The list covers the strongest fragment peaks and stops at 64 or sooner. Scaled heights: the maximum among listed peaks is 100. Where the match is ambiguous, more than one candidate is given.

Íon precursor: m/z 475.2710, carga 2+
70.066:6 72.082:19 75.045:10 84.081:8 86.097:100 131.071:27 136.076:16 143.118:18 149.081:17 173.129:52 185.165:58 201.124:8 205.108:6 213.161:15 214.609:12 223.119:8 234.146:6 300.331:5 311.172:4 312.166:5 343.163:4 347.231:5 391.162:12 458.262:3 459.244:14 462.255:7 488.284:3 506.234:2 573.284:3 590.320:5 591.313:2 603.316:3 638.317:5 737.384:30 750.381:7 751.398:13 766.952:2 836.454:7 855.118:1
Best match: IVFQDLSK [very strong]
PTMs: none | Calculated monoisotopic mass: 948.5280 Da | Protein match: Plasmodium RESA N-terminal domain-containing protein (PF3D7_0401800, Q8I207) | Species: Plasmodium falciparum | Order not shown by the fragments: S7-K8
Explained peaks: y2+ at 234.146 | y3+ at 347.231 | y4+ at 462.255 | y5+ at 590.320 | y6+ at 737.384 | y7+ at 836.454 | b2+ at 213.161 | b4+ at 488.284 | b5+ at 603.316 | y4-NH3++ at 223.119 | y5-NH3+ at 573.284 | a2+ at 185.165 | int LS-CO at 173.129 | int LS at 201.124 | int FQD at 391.162 | V immonium at 72.082 | K-NH3 immonium at 84.081 | L/I immonium at 86.097

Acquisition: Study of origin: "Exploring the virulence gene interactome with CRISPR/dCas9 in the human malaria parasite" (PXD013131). organism=Plasmodium falciparum 3D7. Recorded for this sample: strain: 3D7. Protein digestion was performed with trypsin. How were the spectra acquired? On Q Exactive HF-X, using HCD.